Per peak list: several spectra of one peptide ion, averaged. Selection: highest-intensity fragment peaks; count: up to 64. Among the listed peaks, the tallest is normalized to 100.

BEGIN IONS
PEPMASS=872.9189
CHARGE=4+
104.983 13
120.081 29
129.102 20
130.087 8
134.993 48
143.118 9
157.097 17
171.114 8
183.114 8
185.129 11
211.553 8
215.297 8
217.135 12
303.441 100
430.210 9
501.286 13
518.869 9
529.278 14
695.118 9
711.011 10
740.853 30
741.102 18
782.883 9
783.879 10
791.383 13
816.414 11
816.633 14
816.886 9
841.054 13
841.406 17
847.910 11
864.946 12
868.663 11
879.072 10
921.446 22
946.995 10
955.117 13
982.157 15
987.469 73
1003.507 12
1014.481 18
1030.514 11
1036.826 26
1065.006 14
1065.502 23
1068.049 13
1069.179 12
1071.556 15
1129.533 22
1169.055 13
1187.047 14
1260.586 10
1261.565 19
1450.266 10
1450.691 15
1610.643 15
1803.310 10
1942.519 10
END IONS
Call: VGAGPFPTELFDETGEFLC(cam)KQGNEFGATTGRR
Assignment confidence: highly likely
Alternatives: none
Mods: carbamidomethylation on C19
Elemental formula: C153H230N42O50S
Monoisotopic mass: 3487.6467 Da
Backbone bonds with an ion: 12 of 31
Protein: Adenylosuccinate synthetase (purA, P0A7D4)
Protein positions: 274-305
Organism: Escherichia coli
Order not shown by the fragments: V1-G2, A3-F6, T8-L10, G15-E16, C19-T29, G30-R32
Identified fragments: 120.081 [Imm-F], 129.102 [a2], 130.087 [y3^3+], 157.097 [b2], 501.286 [a6], 529.278 [b6], 782.883 [y14-17^2+], 791.383 [y14^2+], 847.910 [y15^2+], 868.663 [precursor-17^4+], 921.446 [y16^2+], 955.117 [y25^3+], 987.469 [y26^3+], 1014.481 [y18^2+], 1065.006 [y19^2+], 1065.502 [y19^2+ isotope], 1129.533 [y20^2+], 1187.047 [y21^2+], 1260.586 [y22^2+]

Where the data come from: Derived from Escherichia coli. Fragmentation used: HCD.